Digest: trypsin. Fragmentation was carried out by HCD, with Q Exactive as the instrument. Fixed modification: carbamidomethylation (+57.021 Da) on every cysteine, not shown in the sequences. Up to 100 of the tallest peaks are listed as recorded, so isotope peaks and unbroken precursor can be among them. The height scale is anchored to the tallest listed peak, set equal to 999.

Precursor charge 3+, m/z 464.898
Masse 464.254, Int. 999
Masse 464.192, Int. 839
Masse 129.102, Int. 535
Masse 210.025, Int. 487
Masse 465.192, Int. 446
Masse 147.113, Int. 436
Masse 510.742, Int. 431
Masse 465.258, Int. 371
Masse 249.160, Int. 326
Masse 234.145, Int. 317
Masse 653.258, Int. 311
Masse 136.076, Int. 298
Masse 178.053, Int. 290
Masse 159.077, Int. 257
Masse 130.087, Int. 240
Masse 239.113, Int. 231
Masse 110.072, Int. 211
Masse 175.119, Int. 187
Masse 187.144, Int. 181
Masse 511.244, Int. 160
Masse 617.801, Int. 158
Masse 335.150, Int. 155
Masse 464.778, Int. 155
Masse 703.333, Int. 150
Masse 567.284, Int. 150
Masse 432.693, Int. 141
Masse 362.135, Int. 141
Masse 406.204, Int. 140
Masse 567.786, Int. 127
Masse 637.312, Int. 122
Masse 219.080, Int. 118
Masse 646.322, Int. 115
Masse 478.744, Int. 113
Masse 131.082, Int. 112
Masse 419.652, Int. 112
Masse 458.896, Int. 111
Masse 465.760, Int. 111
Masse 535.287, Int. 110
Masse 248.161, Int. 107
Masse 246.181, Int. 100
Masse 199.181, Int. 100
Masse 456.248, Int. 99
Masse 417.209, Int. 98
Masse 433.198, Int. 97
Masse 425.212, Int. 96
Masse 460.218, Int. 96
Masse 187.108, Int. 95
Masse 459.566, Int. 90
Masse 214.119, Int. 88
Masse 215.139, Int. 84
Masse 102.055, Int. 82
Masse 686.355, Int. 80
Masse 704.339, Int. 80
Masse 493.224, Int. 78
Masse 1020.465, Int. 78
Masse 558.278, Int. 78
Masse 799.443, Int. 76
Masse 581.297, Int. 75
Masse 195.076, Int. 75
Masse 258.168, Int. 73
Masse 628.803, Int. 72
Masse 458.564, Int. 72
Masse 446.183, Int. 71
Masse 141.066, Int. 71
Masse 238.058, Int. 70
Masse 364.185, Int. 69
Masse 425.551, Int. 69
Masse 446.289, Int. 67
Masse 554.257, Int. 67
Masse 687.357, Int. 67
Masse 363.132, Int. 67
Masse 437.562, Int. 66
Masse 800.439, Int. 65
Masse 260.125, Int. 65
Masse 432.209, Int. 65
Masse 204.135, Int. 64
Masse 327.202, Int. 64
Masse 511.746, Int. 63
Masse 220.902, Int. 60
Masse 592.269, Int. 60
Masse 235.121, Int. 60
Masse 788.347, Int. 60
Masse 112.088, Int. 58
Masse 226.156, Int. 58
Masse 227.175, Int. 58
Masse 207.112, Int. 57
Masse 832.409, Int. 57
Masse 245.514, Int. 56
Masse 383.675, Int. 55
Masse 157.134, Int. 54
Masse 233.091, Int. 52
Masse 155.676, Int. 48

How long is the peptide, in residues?
A total of 13 residues.

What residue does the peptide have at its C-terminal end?
K, that is, lysine.

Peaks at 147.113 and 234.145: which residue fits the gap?
Gap: 87.032 | Match: serine (S) | Residue mass: 87.032

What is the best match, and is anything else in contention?
TGTLTSNHM(+15.99)TVSK
Match confidence: confident, 99%

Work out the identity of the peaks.
129.102 (y1-H2O), 147.113 (y1), 510.742 (y9^2), 234.145 (y2), 159.077 (b2), 130.087 (y1-NH3), 110.072 (immonium H), 511.244 (y9^2 M+1), 617.801 (y11^2), 567.284 (y10^2), 567.786 (y10^2 M+1), 637.312 (y12-H2O^2), 646.322 (y12^2), 478.744 (y9-CH4SO^2), 131.082 (a2), 458.896 (precursor-H2O^3), 535.287 (y10-CH4SO^2), 456.248 (b5-H2O), 460.218 (y8^2), 1020.465 (y9), 558.278 (y10-H2O^2), 581.297 (y5), 141.066 (b2-H2O), 260.125 (b3), 511.746 (y9^2 M+2), 832.409 (y7)

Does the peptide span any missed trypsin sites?
The peptide contains none.

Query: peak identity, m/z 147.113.
The identity of the m/z 147.113 peak is y1: the last residue (K), charge 1+.

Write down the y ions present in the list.
y1, y2, y5, y7, y8, y9, y10, y11 and y12.

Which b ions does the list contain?
b2 and b3.